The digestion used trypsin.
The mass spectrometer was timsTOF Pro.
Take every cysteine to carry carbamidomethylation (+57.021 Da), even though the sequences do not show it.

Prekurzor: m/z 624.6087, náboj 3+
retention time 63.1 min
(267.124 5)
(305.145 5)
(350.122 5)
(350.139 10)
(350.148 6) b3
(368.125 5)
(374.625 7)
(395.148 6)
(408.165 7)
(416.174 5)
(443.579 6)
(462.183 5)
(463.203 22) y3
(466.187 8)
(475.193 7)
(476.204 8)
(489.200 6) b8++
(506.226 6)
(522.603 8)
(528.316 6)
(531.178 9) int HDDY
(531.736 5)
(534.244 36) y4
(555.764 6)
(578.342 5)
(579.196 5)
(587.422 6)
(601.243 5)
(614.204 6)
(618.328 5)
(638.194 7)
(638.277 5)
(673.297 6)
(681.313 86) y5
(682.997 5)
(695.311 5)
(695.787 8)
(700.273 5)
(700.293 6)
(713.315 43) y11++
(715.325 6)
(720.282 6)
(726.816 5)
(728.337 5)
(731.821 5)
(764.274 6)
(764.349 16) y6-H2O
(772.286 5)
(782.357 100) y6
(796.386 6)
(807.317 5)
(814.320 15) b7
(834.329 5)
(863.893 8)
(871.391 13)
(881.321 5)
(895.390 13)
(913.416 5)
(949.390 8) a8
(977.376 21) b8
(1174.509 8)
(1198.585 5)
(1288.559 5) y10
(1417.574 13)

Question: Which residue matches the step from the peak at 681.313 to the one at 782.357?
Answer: The observed gap, 101.044, agrees with the residue mass of threonine (T), 101.048.

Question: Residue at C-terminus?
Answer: Arginine, i.e. R.

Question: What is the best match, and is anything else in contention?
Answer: MFAPHDDYLTFACQR
Conf.: 99%

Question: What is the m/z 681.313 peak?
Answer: Peak at m/z 681.313, assigned y5: the last 5 residues (FACQR), charge 1+.

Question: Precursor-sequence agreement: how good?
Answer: Theoretical m/z = 624.6116, thus error = -4.7 ppm.